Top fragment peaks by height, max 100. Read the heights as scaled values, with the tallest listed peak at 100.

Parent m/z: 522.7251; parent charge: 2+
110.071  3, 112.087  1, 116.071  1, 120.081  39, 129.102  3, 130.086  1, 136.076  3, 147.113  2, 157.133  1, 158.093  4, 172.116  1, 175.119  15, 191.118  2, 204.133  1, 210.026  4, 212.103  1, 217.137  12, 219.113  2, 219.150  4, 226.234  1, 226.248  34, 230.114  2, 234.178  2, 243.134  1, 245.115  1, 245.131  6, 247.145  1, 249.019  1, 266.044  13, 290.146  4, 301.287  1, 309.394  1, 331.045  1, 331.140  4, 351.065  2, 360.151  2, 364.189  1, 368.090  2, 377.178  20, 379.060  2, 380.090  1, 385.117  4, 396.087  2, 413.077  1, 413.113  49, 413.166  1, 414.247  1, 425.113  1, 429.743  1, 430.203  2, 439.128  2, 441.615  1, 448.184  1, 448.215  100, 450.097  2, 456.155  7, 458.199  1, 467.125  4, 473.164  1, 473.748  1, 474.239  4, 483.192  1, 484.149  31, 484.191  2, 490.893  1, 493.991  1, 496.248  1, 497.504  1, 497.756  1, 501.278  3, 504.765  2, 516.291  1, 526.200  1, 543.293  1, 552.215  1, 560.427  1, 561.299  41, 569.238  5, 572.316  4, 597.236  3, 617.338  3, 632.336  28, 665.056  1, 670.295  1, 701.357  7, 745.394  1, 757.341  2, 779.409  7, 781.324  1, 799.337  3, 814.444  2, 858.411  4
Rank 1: NC[+47.9847]FAIASDR - 0.90
Elemental formula: C41H65N13O17S; Theoretical neutral mass: 1043.4342 Da; Precursor error: +1.4 ppm; Bonds covered: 7 of 8
Peaks accounted for: 112.09: R-17 immonium | 120.08: F immonium | 158.09: y(1)-17 | 175.12: y(1) | 191.12: int FA-28 | 219.11: int FA | 249.02: b(2)-17 | 266.04: b(2) | 290.15: y(2) | 360.15: y(3)-17 | 377.18: y(3) | 385.12: a(3) | 396.09: b(3)-17 | 413.11: b(3) | 430.20: y(4)-18 | 448.22: y(4) | 456.16: a(4) | 467.13: b(4)-17 | 483.19: int C[+47.9847]FAI | 484.15: b(4) | 543.29: y(5)-18 | 561.30: y(5) | 569.24: a(5) | 597.24: b(5) | 632.34: y(6) | 779.41: y(7)

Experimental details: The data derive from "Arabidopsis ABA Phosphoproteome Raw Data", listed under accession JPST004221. Biological source: Arabidopsis thaliana. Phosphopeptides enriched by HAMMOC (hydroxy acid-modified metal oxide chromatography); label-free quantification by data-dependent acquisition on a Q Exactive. Sample conditions: strain: Col-0; genotype: wild type; material: root; treatment: abscisic acid (ABA); dose: 50 µM; time: 0 min; extract: phosphopeptide enrichment (HAMMOC). Proteolysis: trypsin. The spectra come from Q Exactive, and fragmentation was by HCD.